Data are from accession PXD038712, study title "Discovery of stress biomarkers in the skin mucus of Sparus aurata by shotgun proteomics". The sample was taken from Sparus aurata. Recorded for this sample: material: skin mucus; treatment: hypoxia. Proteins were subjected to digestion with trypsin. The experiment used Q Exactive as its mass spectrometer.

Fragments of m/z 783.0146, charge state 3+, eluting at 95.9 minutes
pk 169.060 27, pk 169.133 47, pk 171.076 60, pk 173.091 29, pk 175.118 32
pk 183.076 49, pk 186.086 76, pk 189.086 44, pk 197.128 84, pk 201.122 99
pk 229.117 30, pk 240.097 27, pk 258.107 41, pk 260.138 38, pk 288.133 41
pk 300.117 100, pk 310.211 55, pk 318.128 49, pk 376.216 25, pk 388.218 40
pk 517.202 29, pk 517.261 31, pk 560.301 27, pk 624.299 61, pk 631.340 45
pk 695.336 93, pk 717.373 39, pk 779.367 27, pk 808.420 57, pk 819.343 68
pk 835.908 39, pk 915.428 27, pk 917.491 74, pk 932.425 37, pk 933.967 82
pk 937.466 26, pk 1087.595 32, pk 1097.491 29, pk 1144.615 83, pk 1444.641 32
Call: TWSNNFSVGQEC(cam)ELATM(ox)TGAK, good, 90%
PTMs: carbamidomethylation on C12 and oxidation on M17
Elemental formula: C98H151N27O36S2
Error: -1.6 ppm
Share of listed intensity explained: 32%
Backbone bonds with an ion: 7 of 20
Protein: Fatty acid binding protein 6 (FABP6, A0A671UIH7)
Location: 54-74
Taxon: Sparus aurata
Stretches of unproven order: T1-W2, S3-E11, T16-M17, T18-K21
Explained peaks: y2-NH3 (201.122), a2 (260.138), b2 (288.133), y4 (376.216), y6-CH4SO (560.301), y6 (624.299), y7-CH4SO (631.340), y7 (695.336), y8 (808.420), b7-H2O (819.343), y9 (937.466), y10 (1097.491)
Likely interfering peptide: EAGYGGLSLSIEGPSK, charge 2, m/z 782.90; its peaks: b3 (258.107), y4 (388.218), y5 (517.261), y7 (717.373), y9 (917.491), y11 (1087.595), y12 (1144.615)